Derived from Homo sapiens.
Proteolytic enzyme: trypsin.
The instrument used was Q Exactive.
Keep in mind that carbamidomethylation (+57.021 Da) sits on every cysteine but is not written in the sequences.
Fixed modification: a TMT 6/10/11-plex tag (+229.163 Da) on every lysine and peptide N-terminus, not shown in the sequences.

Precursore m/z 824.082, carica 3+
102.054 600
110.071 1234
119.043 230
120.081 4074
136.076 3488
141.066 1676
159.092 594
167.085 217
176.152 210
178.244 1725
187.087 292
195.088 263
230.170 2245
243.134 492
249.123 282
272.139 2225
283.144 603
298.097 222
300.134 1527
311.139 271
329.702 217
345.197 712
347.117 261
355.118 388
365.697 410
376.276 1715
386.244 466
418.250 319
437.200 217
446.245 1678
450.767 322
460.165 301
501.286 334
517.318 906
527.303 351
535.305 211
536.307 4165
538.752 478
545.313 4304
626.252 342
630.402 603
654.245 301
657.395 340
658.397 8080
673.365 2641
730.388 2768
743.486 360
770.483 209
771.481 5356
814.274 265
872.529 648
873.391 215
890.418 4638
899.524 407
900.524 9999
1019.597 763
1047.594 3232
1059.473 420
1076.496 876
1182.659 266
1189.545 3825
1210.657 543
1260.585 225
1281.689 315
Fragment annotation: 376.276: y1; 536.307: y2; 673.365: y3; 730.388: y4; 365.697: y4++; 890.418: y5; 1076.496: y6; 538.752: y6++; 1189.545: y7; 1260.585: y8; 345.197: b1; 446.245: b2; 545.313: b3; 658.397: b4; 771.481: b5; 900.524: b6; 1047.594: b7; 1210.657: b8; 1281.689: b9; 873.391: y5-NH3; 437.200: y5-NH3++; 1059.473: y6-NH3; 527.303: b3-H2O; 418.250: a2; 517.318: a3; 630.402: a4; 743.486: a5; 872.529: a6; 1019.597: a7; 1182.659: a8; 195.088: int(GH); 243.134: int(LE); 272.139: int(P(ox)W-CO); 283.144: int(FY-CO); 298.097: int(HC); 300.134: int(P(ox)W); 311.139: int(FY); 347.117: int(WC); 355.118: int(CGH); 460.165: int(P(ox)WC); 654.245: int(P(ox)WCGH); 814.274: int(P(ox)WCGHC); 102.054: imm. E; 110.071: imm. H; 120.081: imm. F; 136.076: imm. Y; 159.092: imm. W; 230.170: cleaved tag
Peptide: DTVLLEFYAP(ox)WCGHCK (confidence 90%)
Elemental formula: C107[13C]8H170N24[15N]2O30S2 | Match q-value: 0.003 | Source protein: Protein disulfide-isomerase A4 (PDIA4, P13667) | Position in protein: 80-95 | Protein's organism: Homo sapiens | Observed mass: 2469.224 Da